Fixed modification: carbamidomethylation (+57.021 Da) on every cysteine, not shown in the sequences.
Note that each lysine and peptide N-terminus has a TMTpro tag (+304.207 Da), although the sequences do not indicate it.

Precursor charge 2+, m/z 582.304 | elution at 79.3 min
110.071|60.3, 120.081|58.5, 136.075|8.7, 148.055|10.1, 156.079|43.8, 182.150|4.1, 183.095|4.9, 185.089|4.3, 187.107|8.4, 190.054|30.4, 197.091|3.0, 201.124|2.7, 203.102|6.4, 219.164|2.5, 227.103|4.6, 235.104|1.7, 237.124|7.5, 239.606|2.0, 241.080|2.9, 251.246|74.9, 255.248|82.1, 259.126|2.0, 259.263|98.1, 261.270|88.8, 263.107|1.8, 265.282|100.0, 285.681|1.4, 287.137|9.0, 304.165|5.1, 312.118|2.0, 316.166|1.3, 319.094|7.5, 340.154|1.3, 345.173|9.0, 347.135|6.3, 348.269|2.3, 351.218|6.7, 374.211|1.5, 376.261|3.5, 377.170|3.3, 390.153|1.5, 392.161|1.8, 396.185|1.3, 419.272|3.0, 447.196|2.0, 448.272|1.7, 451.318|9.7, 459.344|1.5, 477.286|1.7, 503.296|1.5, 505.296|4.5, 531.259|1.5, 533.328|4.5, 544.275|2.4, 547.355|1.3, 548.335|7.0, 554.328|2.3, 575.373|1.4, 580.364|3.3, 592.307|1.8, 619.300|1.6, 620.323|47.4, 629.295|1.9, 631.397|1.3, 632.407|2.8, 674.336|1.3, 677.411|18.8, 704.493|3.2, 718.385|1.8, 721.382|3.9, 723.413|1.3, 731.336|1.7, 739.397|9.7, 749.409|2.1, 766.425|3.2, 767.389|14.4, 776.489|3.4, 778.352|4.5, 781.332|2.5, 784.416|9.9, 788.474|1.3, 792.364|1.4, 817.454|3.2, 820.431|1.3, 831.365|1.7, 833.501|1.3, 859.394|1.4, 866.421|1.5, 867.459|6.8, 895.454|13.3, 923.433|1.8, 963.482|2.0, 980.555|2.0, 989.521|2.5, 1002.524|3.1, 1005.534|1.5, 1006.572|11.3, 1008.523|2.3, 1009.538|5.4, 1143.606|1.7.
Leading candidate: AEDFQLH - 90%
Cleavages seen: 5 of 6
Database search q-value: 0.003
Cleavage: one end was not made by the enzyme
Residues whose order the peaks leave open: A1-E2
Peak annotations:
- imm. H, 110.071
- imm. F, 120.081
- y(1), 156.079
- b(2), 505.296
- b(3), 620.323
- a(4), 739.397
- b(4), 767.389
- a(5), 867.459
- b(5), 895.454
- b(6), 1008.523

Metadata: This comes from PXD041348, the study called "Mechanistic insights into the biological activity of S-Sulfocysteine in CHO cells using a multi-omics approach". Sample origin: Cricetulus griseus. Proteins were digested with trypsin. Instrument: timsTOF Pro.